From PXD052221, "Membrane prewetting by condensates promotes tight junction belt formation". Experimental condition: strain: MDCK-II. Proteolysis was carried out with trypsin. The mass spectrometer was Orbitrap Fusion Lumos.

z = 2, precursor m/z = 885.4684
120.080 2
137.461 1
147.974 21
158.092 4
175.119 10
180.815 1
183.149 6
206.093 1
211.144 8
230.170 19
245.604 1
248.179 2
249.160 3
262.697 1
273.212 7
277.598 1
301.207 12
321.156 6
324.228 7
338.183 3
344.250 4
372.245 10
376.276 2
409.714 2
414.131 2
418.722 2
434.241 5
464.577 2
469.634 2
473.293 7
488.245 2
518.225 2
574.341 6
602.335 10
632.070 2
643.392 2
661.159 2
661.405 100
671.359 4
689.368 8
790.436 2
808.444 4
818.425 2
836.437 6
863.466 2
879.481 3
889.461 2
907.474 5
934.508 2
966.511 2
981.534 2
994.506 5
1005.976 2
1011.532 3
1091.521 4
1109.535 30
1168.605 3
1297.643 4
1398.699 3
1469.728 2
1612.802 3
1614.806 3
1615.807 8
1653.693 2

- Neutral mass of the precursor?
  The value is 1768.922 Da, the product of (m/z − 1.00728) and 2.

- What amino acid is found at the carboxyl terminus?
  That is arginine (R).

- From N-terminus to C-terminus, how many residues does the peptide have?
  A total of 14 residues.

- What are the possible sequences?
  1) [TMT6plex]-AATESFASDPILYR	0.99

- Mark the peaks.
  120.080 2 imm(F)
137.461 1 none
147.974 21 none
158.092 4 y1-NH3
175.119 10 y1
180.815 1 none
183.149 6 internal PI-CO
206.093 1 none
211.144 8 internal PI
230.170 19 intact tag
245.604 1 none
248.179 2 none
249.160 3 none
262.697 1 none
273.212 7 a1
277.598 1 none
301.207 12 b1
321.156 6 y2-NH3
324.228 7 internal PIL
338.183 3 y2
344.250 4 a2
372.245 10 b2
376.276 2 none
409.714 2 none
414.131 2 none
418.722 2 none
434.241 5 y3-NH3
464.577 2 none
469.634 2 none
473.293 7 b3
488.245 2 none
518.225 2 none
574.341 6 a4
602.335 10 b4
632.070 2 none
643.392 2 none
661.159 2 none
661.405 100 y5
671.359 4 b5-H2O
689.368 8 b5
790.436 2 none
808.444 4 a6
818.425 2 b6-H2O
836.437 6 b6
863.466 2 y7
879.481 3 a7
889.461 2 b7-H2O
907.474 5 b7
934.508 2 y8
966.511 2 a8
981.534 2 none
994.506 5 b8
1005.976 2 none
1011.532 3 none
1091.521 4 b9-H2O
1109.535 30 b9
1168.605 3 y10
1297.643 4 y11
1398.699 3 y12
1469.728 2 y13
1612.802 3 none
1614.806 3 none
1615.807 8 none
1653.693 2 none

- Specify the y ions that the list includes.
  y1, y2, y5, y7, y8, y10, y11, y12 and y13.

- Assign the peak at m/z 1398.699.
  The peak at m/z 1398.699 comes from y12, that is, the last 12 residues (TESFASDPILYR), charge 1+.

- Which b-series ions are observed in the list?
  b1, b2, b3, b4, b5, b6, b7, b8 and b9.